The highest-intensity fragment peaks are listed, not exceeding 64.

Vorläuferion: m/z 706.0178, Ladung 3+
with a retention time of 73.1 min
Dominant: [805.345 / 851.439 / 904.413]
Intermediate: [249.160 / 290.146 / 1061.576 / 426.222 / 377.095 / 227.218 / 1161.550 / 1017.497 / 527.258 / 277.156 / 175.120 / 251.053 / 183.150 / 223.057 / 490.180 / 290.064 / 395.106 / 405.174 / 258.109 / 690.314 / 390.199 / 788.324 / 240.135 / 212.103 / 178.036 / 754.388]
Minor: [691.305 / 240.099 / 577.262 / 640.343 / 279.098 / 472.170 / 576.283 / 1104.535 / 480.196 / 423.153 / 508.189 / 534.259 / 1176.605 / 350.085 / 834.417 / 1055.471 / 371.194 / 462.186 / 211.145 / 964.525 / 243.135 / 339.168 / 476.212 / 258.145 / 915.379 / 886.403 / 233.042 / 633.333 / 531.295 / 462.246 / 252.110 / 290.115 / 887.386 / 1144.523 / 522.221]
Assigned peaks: 390.199 y_3; 527.258 y_4; 640.343 y_5; 754.388 y_6; 851.439 y_7; 426.222 y_7²⁺; 964.525 y_8; 1061.576 y_9; 531.295 y_9²⁺; 1176.605 y_10; 277.156 b_2; 534.259 b_4; 633.333 b_5; 1055.471 b_9; 258.145 y_2-H2O; 834.417 y_7-NH3; 249.160 a_2; 371.194 int LEQ; 423.153 int GSYD; 462.246 int PNIH
Proposed sequence: YLEQVGSYDPLPNIHNEK
Reliability: secure, 99%
Bond coverage: 11 of 17
Protein match: Small ribosomal subunit protein bS16m (mrps16, Q5XJB4)
Position in protein: 47-64
Organism: Danio rerio
Precursor neutral mass: 2115.032 Da

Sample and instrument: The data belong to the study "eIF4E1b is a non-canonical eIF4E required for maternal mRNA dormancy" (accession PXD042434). Source species: Danio rerio. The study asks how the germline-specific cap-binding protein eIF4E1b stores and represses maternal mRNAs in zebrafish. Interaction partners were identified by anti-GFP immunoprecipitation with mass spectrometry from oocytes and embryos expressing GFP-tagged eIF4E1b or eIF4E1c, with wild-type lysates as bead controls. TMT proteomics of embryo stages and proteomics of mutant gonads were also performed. For digestion, trypsin was used. Ion dissociation was performed by HCD.